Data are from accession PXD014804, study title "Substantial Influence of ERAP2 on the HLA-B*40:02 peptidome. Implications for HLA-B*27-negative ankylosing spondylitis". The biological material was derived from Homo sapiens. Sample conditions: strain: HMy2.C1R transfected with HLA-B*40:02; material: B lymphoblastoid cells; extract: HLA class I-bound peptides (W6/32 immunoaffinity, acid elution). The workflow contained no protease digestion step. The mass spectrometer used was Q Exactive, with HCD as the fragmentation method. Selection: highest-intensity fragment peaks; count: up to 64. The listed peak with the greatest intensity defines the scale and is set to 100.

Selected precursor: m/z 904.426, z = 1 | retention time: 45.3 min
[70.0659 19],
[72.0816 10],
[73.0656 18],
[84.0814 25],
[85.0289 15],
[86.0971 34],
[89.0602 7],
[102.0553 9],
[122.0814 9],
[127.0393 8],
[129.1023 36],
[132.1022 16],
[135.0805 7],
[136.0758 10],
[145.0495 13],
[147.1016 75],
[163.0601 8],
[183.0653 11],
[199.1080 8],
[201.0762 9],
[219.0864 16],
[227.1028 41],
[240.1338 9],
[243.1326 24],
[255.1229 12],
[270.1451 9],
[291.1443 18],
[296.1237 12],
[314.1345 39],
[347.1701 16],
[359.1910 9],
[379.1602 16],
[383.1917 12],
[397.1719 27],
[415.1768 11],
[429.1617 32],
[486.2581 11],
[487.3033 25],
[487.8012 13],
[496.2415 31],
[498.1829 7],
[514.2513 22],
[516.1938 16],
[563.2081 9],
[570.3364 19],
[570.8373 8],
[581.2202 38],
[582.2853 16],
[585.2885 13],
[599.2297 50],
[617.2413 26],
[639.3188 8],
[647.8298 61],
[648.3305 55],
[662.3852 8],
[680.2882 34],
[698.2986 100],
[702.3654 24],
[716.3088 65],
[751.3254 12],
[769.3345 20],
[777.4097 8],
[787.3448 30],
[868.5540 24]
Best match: SDPESTVAV (almost certain)
Elemental formula: C37H61N9O17; Calculated monoisotopic mass: 903.4185 Da; Intensity explained: 36%; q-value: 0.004; Source protein: Cytosolic iron-sulfur assembly component 2B (CIAO2B, Q9Y3D0); Residues: 76-84; Precursor neutral mass: 903.419 Da; Order taken from the database: S1-D2, P3-E4
Peaks accounted for:
70.0659 → immonium P
72.0816 → immonium V
102.0553 → immonium E
296.1237 → PES-H2O internal
314.1345 → PES internal
359.1910 → STVA internal
429.1617 → b4
498.1829 → b5-H2O
514.2513 → PESTV internal
516.1938 → b5
585.2885 → PESTVA internal
599.2297 → b6-H2O
617.2413 → b6
698.2986 → b7-H2O
702.3654 → y7
716.3088 → b7
769.3345 → b8-H2O
787.3448 → b8